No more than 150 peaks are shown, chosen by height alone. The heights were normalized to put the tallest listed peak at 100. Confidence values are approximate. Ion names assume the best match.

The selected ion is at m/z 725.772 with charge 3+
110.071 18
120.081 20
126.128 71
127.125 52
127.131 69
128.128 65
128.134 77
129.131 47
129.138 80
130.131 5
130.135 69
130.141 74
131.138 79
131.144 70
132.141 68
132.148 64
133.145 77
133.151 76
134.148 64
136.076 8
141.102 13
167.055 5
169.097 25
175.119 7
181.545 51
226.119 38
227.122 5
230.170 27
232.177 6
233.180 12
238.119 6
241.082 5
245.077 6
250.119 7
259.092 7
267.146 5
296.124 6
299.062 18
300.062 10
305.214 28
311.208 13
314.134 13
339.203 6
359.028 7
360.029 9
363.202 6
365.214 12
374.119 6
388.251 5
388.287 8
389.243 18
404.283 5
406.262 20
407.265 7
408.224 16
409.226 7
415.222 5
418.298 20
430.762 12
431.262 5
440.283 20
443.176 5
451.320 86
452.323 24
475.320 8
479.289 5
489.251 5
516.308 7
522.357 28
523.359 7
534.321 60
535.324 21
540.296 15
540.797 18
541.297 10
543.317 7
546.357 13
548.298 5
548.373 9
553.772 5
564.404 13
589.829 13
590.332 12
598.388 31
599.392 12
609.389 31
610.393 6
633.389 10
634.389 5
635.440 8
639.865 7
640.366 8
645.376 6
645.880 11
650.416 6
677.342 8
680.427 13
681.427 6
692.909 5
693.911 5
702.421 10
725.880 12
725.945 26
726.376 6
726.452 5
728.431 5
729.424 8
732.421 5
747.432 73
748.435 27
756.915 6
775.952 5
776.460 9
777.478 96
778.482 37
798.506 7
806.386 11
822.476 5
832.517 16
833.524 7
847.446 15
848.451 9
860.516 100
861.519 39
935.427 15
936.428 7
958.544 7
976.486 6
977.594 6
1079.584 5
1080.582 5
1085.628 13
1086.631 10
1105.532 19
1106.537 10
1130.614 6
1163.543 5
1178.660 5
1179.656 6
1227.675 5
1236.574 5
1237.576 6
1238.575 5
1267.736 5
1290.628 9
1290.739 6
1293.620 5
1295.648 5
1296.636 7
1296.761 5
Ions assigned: 126.128 tag reporter; 127.125 tag reporter; 127.131 tag reporter; 128.128 tag reporter; 128.134 tag reporter; 129.131 tag reporter; 129.138 tag reporter; 130.131 tag reporter; 130.135 tag reporter; 130.141 tag reporter; 131.138 tag reporter; 131.144 tag reporter; 132.141 tag reporter; 132.148 tag reporter; 133.145 tag reporter; 133.151 tag reporter; 134.148 tag reporter; 226.119 internal-PAG; 227.122 internal-PAG iso1; 305.214 tag ion; 339.203 internal-LPAG; 389.243 y5²⁺; 418.298 b1; 451.320 y1; 452.323 y1 iso1; 475.320 b2; 522.357 y2; 523.359 y2 iso1; 546.357 b3; 609.389 y3; 610.393 y3 iso1; 633.389 b4; 634.389 b4 iso1; 680.427 y4; 681.427 y4 iso1; 729.424 b5-H2O; 747.432 b5; 748.435 b5 iso1; 777.478 y5; 778.482 y5 iso1; 832.517 a6; 833.524 a6 iso1; 860.516 b6; 861.519 b6 iso1; 977.594 y7; 1085.628 b9; 1086.631 b9 iso1; 1267.736 b11-H2O
Best match: [TMTpro]-LGASNLPAGISLPASAK[TMTpro] - 99%
Modified residues: a TMTpro tag on the N-terminus and a TMTpro tag on K17
Calculated mass: 2174.2920 Da
Share of listed intensity explained: 64%
Protein: Amino acid transporter heavy chain SLC3A2 (Slc3a2, P10852)
Neutral mass: 2174.294 Da
Residues whose order the peaks leave open: P7-G9, S11-L12

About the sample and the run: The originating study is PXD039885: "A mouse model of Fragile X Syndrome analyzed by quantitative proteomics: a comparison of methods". Sample organism: Mus musculus. The proteins were cleaved with trypsin. The fragmentation method was HCD, and the measurements were made on Orbitrap Eclipse.